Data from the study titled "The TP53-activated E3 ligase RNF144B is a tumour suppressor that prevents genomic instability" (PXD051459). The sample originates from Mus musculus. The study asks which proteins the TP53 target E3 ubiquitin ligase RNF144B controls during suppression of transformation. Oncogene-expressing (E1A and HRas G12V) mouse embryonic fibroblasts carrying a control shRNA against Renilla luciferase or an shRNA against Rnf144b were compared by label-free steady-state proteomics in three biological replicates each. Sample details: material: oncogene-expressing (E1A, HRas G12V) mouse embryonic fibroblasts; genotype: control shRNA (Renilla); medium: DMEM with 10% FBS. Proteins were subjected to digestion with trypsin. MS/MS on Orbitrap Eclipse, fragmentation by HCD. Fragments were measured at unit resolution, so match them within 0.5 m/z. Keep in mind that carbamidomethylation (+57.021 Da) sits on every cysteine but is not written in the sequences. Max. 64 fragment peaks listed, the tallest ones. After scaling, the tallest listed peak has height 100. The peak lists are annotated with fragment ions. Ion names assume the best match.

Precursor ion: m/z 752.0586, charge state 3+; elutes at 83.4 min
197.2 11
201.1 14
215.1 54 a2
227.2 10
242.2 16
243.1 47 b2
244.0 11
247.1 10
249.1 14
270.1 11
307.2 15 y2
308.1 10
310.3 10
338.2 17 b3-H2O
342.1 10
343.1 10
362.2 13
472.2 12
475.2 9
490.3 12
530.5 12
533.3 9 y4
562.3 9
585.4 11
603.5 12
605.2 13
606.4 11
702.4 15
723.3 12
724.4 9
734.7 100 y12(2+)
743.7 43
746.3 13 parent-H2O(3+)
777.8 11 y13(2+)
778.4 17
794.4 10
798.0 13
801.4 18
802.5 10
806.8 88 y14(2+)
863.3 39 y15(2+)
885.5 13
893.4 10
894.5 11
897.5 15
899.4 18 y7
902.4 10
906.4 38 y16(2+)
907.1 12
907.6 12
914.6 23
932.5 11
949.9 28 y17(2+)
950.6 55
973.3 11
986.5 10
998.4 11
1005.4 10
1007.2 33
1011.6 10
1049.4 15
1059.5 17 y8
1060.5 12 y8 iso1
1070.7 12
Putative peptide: ELLSSLGSPVVLCHNDLLCK
How sure: firm
Modified residues: only the fixed ones; Elemental formula: C97H164N26O31S2; Calculated monoisotopic mass: 2253.1497 Da; Precursor error: +1.9 ppm; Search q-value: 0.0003; Precursor neutral mass: 2253.154 Da; Residues whose order the peaks leave open: E1-L2, P9-L12, H14-D16, C19-K20